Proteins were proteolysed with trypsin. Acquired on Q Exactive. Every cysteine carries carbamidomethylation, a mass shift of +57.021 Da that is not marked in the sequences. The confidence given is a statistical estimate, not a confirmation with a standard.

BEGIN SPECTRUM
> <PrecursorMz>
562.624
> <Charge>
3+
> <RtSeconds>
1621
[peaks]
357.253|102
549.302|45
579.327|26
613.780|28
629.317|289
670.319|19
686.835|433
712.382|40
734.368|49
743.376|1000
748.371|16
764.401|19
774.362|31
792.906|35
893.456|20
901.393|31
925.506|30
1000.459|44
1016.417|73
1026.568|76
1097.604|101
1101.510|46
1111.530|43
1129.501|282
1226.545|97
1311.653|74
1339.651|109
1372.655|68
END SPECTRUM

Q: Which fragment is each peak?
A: y3 = 357.253, y6 = 712.382, y8 = 925.506, y9 = 1026.568, y10 = 1097.604, y10^2 = 549.302, y11^2 = 629.317, y12 = 1372.655, y12^2 = 686.835, y13^2 = 743.376, y14^2 = 792.906, y13-18^2 = 734.368

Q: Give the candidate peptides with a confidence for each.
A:
* TVIDCATGRPEEPIK - near certain

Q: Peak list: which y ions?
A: y3, y6, y8, y9, y10, y11, y12, y13 and y14.

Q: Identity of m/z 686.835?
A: Ion: y12^2. m/z: 686.835. Corresponds to the last 12 residues (DCATGRPEEPIK), charge 2+.